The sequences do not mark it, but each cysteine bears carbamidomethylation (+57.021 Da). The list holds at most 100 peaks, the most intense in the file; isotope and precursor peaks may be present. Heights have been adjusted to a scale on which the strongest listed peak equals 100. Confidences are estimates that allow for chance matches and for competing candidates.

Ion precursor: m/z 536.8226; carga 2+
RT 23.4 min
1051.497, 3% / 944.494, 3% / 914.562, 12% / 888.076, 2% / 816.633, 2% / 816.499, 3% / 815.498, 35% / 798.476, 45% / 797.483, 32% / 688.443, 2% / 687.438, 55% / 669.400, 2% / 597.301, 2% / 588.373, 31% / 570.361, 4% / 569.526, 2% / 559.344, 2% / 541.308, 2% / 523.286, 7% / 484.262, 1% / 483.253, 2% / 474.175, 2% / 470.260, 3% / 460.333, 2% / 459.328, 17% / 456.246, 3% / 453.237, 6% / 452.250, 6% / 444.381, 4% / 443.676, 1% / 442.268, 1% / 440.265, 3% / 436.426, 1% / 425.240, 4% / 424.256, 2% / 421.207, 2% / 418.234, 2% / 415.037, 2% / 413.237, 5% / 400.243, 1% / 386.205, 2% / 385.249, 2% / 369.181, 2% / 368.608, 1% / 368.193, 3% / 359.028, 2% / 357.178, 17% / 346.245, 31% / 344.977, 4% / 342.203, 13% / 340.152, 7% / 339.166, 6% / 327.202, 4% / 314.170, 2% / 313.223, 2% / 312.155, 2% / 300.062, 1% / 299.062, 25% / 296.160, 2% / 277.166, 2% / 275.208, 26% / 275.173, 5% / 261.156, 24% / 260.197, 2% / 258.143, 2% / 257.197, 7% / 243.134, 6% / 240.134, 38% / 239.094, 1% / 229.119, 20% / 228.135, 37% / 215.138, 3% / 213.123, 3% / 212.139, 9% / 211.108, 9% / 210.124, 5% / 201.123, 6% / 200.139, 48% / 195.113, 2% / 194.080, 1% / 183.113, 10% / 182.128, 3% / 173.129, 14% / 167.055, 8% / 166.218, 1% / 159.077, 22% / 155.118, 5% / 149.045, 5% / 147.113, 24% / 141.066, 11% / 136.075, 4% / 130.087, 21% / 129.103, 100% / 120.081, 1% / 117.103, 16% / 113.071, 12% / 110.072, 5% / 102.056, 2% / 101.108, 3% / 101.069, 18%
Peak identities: 147.11 (y1 +K), 275.21 (y2 +K), 346.25 (y3 +A), 459.33 (y4 +I), 588.37 (y5 +E), 687.44 (y6 +V), 815.50 (y7 +Q), 914.56 (y8 +V), 159.08 (b2 +GT), 258.14 (b3 +V), 386.21 (b4 +Q), 129.10 (y1-H2O), 130.09 (y1-NH3), 257.20 (y2-H2O), 570.36 (y5-H2O), 797.48 (y7-H2O), 798.48 (y7-NH3), 141.07 (b2-H2O), 240.13 (b3-H2O), 368.19 (b4-H2O), 369.18 (b4-NH3), 173.13 (int TV-CO), 183.11 (int TV-H2O), 200.14 (int AK), 201.12 (int TV), 211.11 (int VE-H2O), 215.14 (int EI-CO), 228.14 (int VQ), 229.12 (int VE), 243.13 (int EI), 296.16 (int EIA-H2O), 313.22 (int IAK), 314.17 (int EIA), 327.20 (int VQV), 339.17 (int QVE-H2O), 342.20 (int VEI), 357.18 (int QVE), 413.24 (int VEIA), 442.27 (int EIAK), 456.25 (int VQVE), 470.26 (int QVEI), 101.07 (imm Q), 101.11 (imm K), 102.06 (imm E), 460.33 (y4 iso1), 688.44 (y6 iso1), 816.50 (y7 iso1)
Suggested sequence: GTVQVEIAKK
Conf.: 99%
Elemental formula: C47H85N13O15
Calculated monoisotopic mass: 1071.6288 Da
Explained intensity: 77%
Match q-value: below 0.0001
Source protein: ABC transporter, substrate-binding protein, family 3 (FUT82_03680, A0A0B7GX12)
Residues: 156-165
Observed mass: 1071.631 Da
Order not shown by the fragments: G1-T2

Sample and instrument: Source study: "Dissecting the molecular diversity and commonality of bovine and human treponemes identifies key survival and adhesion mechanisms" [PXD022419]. Conditions of this sample: material: cell pellet. Digestion of the proteins employed trypsin. Instrument: Q Exactive.